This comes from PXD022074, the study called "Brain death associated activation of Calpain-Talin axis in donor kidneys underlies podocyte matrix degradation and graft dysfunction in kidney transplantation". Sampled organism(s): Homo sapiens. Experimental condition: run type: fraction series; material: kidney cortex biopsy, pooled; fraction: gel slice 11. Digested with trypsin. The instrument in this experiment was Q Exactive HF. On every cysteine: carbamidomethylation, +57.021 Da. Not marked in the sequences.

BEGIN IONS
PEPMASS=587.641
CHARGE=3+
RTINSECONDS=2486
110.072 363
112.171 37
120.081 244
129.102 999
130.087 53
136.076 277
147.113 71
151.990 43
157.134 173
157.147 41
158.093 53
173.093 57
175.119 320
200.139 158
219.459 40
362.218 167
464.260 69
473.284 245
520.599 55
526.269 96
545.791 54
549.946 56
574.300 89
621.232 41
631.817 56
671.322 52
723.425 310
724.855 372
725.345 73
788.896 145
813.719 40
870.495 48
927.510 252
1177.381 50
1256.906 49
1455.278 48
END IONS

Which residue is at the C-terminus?
Arginine, i.e. R.

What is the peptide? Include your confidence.
LAKGEN(deam)GYGFHLNAIR, probability 0.98

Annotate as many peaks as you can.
{"110.072": "Imm-H", "120.081": "Imm-F", "136.076": "Imm-Y", "157.134": "a_2", "158.093": "y_1-17", "175.119": "y_1", "200.139": "internal-AK", "362.218": "y_6^2+", "464.260": "y_8^2+", "473.284": "y_4", "526.269": "y_14^3+", "545.791": "y_9^2+", "549.946": "y_15^3+", "574.300": "y_10^2+", "631.817": "y_11^2+", "723.425": "y_6", "724.855": "y_13^2+", "788.896": "y_14^2+", "870.495": "y_7", "927.510": "y_8"}